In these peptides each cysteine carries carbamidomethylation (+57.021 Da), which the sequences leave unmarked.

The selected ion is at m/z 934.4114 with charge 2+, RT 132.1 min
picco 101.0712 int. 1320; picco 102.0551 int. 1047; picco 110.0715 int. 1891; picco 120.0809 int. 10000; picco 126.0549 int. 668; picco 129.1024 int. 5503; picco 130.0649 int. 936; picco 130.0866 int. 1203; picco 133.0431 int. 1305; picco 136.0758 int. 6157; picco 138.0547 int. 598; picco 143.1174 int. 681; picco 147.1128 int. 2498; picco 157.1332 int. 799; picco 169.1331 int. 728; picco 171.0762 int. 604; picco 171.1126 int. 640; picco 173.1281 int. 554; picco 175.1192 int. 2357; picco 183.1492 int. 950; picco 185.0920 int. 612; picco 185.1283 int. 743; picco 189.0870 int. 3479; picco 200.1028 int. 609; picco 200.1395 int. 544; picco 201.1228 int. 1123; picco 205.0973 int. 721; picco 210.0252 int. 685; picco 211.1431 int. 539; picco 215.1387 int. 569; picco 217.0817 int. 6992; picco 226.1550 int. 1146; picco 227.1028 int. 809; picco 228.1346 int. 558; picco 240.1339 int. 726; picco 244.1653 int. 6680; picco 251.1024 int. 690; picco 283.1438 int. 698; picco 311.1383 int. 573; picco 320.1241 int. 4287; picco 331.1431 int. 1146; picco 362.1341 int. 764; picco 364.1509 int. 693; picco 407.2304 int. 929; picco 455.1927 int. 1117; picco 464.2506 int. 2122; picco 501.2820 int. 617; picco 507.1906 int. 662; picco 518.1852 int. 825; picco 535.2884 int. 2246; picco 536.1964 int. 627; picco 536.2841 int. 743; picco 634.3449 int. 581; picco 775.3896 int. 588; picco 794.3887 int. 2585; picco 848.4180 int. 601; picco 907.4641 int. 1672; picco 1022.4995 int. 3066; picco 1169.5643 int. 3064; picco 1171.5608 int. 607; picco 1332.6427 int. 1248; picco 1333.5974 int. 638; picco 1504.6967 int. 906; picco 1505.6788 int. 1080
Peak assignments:
102.0551,imm(E)
120.0809,imm(F)
129.1024,y1-18
130.0866,y1-17
133.0431,imm(C(cam))
136.0758,imm(Y)
143.1174,internal VA-28
147.1128,y1
171.1126,internal VA
189.0870,a2
205.0973,internal FG
217.0817,b2
226.1550,y2-18
228.1346,internal VAG
244.1653,y2
283.1438,internal YF-28
311.1383,internal YF
320.1241,internal FGD
331.1431,internal CVA
364.1509,b3
407.2304,y3
464.2506,y4
518.1852,b5-18
535.2884,y5
536.1964,b5
794.3887,y7
907.4641,y8
1022.4995,y9
1169.5643,y10
1332.6427,y11
1504.6967,y13
First choice: SEFGDYFDICVAGYPK
How sure: 99%
Mods: only the fixed ones; Molecular formula: C86H118N18O27S; Precursor error: -2.8 ppm; Matched intensity: 74%; Protein match: Methylenetetrahydrofolate reductase (NADPH) (MTHFR, P42898)

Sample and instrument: Sample from Homo sapiens. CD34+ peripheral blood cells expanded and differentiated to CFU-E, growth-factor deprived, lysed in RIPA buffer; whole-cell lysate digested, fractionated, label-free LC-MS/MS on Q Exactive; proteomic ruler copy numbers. Experimental condition: strain: primary erythroid progenitor (CFU-E) cells; material: whole cell lysate; clinical group: healthy donor; treatment: unstimulated, growth factor deprived; method: label-free LC-MS/MS, Q Exactive. Cleavage enzyme: trypsin. MS2 fragmentation method: HCD.